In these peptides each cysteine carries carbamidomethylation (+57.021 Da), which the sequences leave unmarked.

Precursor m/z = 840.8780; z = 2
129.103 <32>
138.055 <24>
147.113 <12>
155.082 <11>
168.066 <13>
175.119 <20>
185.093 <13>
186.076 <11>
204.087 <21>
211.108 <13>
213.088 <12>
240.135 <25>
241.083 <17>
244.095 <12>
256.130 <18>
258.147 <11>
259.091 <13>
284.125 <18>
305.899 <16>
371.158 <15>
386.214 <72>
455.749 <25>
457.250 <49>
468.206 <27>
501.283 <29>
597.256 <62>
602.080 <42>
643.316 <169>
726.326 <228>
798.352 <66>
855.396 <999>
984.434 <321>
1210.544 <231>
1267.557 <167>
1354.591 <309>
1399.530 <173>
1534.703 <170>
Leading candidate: ASAPSGPEEPDGEAPGGR, probability 99%
Chemical formula: C68H105N21O29
Matched intensity: 80%
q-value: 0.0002
Precursor neutral mass: 1679.741 Da
Residues the ladder does not order: A1-A3, P7-E8, P10-D11, G12-E13, P15-G17
Annotated peaks: 855.396 is y9, 984.434 is y10, 1354.591 is y14, 1210.544 is y12, 726.326 is y15²⁺, 643.316 is y7, 1267.557 is y13, 386.214 is y4, 597.256 is y12-NH3²⁺, 457.250 is y5, 468.206 is int. PSGPE, 175.119 is y1, 256.130 is int. SAP, 284.125 is int. GPE, 241.083 is int. EE-H2O, 371.158 is int. SGPE, 259.091 is int. EE, 185.093 is int. PS, 213.088 is int. PD, 155.082 is int. GP

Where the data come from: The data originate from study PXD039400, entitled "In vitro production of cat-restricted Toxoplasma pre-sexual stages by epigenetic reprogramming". Organisms in this study: Homo sapiens and Toxoplasma gondii RH. Sample details: strain: RH AP2XII-1 mAID / AP2XI-2 mAID; material: infected human foreskin fibroblast cells; genotype: AP2XII-1 and AP2XI-2 conditional double knockdown (auxin-inducible degron); treatment: indole-3-acetic acid (AP2 depletion); time: 48 h; medium: DMEM with 10% fetal bovine serum. Enzyme: trypsin. Spectra were acquired on Q Exactive HF.